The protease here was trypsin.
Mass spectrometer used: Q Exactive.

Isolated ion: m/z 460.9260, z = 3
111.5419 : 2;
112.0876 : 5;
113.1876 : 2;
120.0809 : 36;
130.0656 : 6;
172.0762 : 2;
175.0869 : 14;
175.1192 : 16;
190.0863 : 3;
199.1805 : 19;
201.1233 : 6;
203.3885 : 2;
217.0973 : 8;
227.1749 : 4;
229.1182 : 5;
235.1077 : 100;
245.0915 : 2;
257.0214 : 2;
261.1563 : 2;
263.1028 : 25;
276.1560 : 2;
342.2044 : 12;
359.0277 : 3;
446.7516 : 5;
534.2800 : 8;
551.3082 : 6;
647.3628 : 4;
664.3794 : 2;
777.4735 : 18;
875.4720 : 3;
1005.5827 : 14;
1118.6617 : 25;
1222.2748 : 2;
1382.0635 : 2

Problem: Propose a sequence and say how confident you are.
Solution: DFLIDLIGYRR (prob. 0.99)

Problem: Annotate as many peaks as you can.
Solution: y1 175.1192, y4 551.3082, y4++ 276.1560, y6 777.4735, y7++ 446.7516, y8 1005.5827, y9 1118.6617, b2 263.1028, y4-NH3 534.2800, y5-NH3 647.3628, y7-NH3 875.4720, b2-H2O 245.0915, a2 235.1077, internal LI-CO 199.1805, internal ID-CO 201.1233, internal LI 227.1749, internal ID 229.1182, internal LID 342.2044, immonium R-NH3 112.0876, immonium F 120.0809